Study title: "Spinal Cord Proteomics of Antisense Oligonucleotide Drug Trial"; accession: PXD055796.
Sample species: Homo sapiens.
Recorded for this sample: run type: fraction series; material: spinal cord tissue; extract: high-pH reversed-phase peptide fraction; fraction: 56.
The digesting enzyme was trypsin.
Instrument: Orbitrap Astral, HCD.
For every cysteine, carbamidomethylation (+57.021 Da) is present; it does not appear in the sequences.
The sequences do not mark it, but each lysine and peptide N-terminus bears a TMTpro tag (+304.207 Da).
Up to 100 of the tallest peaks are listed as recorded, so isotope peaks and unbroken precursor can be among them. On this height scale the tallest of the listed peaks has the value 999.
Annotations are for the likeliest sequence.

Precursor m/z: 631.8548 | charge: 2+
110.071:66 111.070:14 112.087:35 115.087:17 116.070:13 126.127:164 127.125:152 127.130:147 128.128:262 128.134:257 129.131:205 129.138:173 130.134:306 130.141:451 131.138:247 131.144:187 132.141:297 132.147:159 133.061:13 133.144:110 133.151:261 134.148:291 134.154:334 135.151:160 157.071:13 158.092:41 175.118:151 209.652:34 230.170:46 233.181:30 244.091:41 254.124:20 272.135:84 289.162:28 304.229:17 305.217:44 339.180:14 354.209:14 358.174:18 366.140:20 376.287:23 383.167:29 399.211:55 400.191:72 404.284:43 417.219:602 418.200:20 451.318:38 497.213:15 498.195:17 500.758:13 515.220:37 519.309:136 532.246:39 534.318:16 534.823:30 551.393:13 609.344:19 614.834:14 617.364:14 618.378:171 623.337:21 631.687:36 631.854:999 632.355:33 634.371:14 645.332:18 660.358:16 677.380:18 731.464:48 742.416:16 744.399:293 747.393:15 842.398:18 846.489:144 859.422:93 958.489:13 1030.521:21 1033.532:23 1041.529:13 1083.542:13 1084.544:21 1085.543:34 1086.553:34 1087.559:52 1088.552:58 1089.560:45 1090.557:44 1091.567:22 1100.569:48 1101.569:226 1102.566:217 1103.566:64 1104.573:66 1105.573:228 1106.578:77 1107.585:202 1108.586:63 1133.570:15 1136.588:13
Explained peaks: 175.118 is y1+ +R, 417.219 is y3+ +NQ, 532.246 is y4+ +D, 645.332 is y5+ +L, 744.399 is y6+ +V, 859.422 is y7+ +D, 404.284 is b1+ +V, 519.309 is b2+ +D, 618.378 is b3+ +V, 731.464 is b4+ +L, 846.489 is b5+ +D, 158.092 is y1-NH3+, 399.211 is y3-H2O+, 400.191 is y3-NH3+, 515.220 is y4-NH3+, 842.398 is y7-NH3+, 376.287 is a1+, 623.337 is precursor-NH3++, 631.854 is precursor++, 112.087 is imm. R-NH3, 126.127 is reporter ion, 127.125 is reporter ion, 127.130 is reporter ion, 128.128 is reporter ion, 128.134 is reporter ion, 129.131 is reporter ion, 129.138 is reporter ion, 130.134 is reporter ion, 130.141 is reporter ion, 131.138 is reporter ion, 131.144 is reporter ion, 132.141 is reporter ion, 132.147 is reporter ion, 133.144 is reporter ion, 133.151 is reporter ion, 134.148 is reporter ion, 134.154 is reporter ion, 135.151 is reporter ion, 632.355 is precursor++ isotope
Top candidate: VDVLDNQR
Est. probability: 0.50
Other candidates: VVDLDNQR 0.20
The peaks leave doubt about the order of one residue pair.
Neutral mass: 1261.695 Da